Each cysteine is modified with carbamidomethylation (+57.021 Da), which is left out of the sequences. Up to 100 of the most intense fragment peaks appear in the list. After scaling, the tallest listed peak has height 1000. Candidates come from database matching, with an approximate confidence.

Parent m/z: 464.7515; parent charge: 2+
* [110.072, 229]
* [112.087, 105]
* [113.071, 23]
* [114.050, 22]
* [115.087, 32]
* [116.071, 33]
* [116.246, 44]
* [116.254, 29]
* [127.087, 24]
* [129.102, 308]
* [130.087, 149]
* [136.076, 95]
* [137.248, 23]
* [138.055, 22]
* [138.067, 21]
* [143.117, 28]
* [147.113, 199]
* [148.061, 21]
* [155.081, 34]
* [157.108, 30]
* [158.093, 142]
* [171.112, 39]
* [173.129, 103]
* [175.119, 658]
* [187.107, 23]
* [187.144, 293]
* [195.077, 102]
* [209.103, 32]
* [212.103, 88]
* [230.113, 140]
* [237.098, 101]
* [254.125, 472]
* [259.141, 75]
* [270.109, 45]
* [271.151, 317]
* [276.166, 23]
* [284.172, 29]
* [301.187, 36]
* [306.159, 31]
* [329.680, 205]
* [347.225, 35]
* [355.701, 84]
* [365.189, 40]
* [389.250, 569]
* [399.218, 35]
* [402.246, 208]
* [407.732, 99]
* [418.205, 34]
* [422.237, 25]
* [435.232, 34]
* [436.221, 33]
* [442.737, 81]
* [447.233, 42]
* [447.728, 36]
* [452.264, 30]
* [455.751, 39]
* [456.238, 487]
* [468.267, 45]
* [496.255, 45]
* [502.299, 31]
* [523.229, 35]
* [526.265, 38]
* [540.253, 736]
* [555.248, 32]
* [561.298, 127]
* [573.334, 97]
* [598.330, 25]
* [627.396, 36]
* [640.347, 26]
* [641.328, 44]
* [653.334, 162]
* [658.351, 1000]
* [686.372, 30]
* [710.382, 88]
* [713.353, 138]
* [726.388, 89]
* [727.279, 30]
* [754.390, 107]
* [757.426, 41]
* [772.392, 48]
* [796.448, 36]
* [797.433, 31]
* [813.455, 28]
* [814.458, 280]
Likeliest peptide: NRPGDLTR (prob. 99%)
Modified residues: none; Molecular formula: C37H65N15O13; Calculated monoisotopic mass: 927.4886 Da; Mass error: -0.2 ppm; Explained intensity: 62%
Interpreted peaks: 658.351: y6; 540.253: b5; 175.119: y1; 389.250: y3; 456.238: precursor-NH3^2+; 254.125: b2-NH3; 271.151: b2; 814.458: y7; 329.680: y6^2+; 653.334: b6; 158.093: y1-NH3; 561.298: y5; 754.390: b7; 112.087: immonium R-NH3; 407.732: y7^2+; 726.388: a7; 259.141: y2-NH3; 270.109: int(PGD); 641.328: y6-NH3; 455.751: precursor-H2O^2+; 796.448: y7-H2O; 399.218: y7-NH3^2+; 523.229: b5-NH3; 155.081: int(PG); 797.433: y7-NH3; 157.108: y1-H2O; 640.347: y6-H2O; 127.087: int(PG-CO); 276.166: y2

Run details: Proteins were subjected to digestion with trypsin. The instrument in this experiment was Q Exactive.